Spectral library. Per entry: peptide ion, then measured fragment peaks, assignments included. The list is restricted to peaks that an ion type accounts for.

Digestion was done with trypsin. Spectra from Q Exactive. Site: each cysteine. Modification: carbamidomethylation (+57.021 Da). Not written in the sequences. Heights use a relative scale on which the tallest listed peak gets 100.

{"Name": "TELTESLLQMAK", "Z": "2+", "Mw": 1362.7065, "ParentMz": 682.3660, "MZ": [101.071, 102.056, 129.103, 130.087, 147.113, 200.140, 201.124, 203.103, 213.087, 218.150, 231.098, 326.171, 344.182, 349.191, 459.238, 460.224, 477.250, 590.331, 703.414, 790.448, 919.480, 1020.539, 1133.625], "abundance": [17, 15, 22, 13, 25, 9, 13, 96, 9, 16, 100, 5, 7, 17, 8, 10, 11, 16, 4, 18, 13, 14, 6], "ann": ["Q immonium", "E immonium", "y1-H2O", "y1-NH3", "y1", "y2-H2O", "y2-NH3", "a2", "b2-H2O", "y2", "b2", "b3-H2O", "b3", "y3", "y4-H2O", "y4-NH3", "y4", "y5", "y6", "y7", "y8", "y9", "y10"]}
Chance of being right: 0.99

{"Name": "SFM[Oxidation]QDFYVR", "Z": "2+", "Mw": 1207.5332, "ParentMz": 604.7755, "MZ": [101.072, 120.081, 136.076, 175.120, 207.113, 235.108, 257.163, 274.188, 437.251, 584.321, 699.346, 810.384, 827.409], "abundance": [5, 66, 62, 44, 100, 15, 6, 12, 12, 62, 37, 12, 38], "ann": ["Q immonium", "F immonium", "Y immonium", "y1", "a2", "b2", "y2-NH3", "y2", "y3", "y4", "y5", "y6-NH3", "y6"]}
Chance of being right: 0.99

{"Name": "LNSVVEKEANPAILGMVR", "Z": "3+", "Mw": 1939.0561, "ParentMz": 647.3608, "MZ": [102.056, 104.053, 141.103, 158.092, 159.113, 169.097, 175.119, 187.108, 201.124, 211.108, 228.135, 229.118, 231.115, 240.135, 257.161, 258.144, 282.181, 283.140, 297.155, 301.151, 315.167, 443.223, 445.223, 462.250, 558.307, 575.334, 688.418, 759.457, 856.509, 970.544, 1041.589, 1067.537, 1084.561, 1170.630], "abundance": [36, 10, 27, 8, 14, 31, 53, 18, 12, 21, 44, 14, 12, 33, 17, 12, 23, 8, 28, 14, 18, 8, 11, 76, 8, 91, 100, 28, 95, 19, 32, 10, 17, 31], "ann": ["E immonium", "M immonium", "int. PA-CO", "y1-NH3", "int. SV-CO", "int. PA", "y1", "int. SV", "int. VE-CO", "b2-NH3", "b2", "int. VE", "int. MV", "int. EK-H2O", "y2-NH3", "int. EK", "int. PAI", "int. ANP", "b3-H2O", "int. NSV", "b3", "int. KEAN", "y4-NH3", "y4", "y5-NH3", "y5", "y6", "y7", "y8", "y9", "y10", "b10-NH3", "b10", "y11"]}
Chance of being right: 0.99

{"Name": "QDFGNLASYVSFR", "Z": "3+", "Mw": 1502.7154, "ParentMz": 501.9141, "MZ": [101.071, 120.081, 136.076, 158.093, 172.072, 175.120, 205.097, 207.113, 223.108, 226.082, 227.066, 235.108, 235.144, 244.093, 251.103, 263.104, 263.139, 285.155, 305.162, 319.141, 322.188, 350.171, 374.137, 391.161, 392.195, 409.220, 430.171, 431.160, 432.223, 448.184, 491.266, 508.290, 544.216, 545.204, 562.225, 657.297, 658.287, 671.353, 675.307, 740.374, 758.386, 811.406, 829.423], "abundance": [6, 74, 71, 15, 6, 32, 8, 21, 39, 7, 3, 19, 7, 10, 16, 3, 2, 3, 13, 17, 9, 4, 5, 6, 15, 49, 2, 3, 4, 4, 5, 58, 22, 19, 25, 5, 26, 28, 6, 3, 100, 9, 11], "ann": ["a1", "F immonium", "Y immonium", "y1-NH3", "int. GN", "y1", "int. FG", "int. SF-CO", "int. SY-CO", "b2-H2O", "b2-NH3", "int. SF", "int. YV-CO", "b2", "int. SY", "int. DF", "int. YV", "int. GNL", "y2-NH3", "int. FGN", "y2", "int. SYV", "b3-NH3", "b3", "y3-NH3", "y3", "b4-H2O", "b4-NH3", "int. FGNL", "b4", "y4-NH3", "y4", "b5-H2O", "b5-NH3", "b5", "b6-H2O", "b6-NH3", "y5", "b6", "y6-H2O", "y6", "y7-H2O", "y7"]}
Chance of being right: 0.99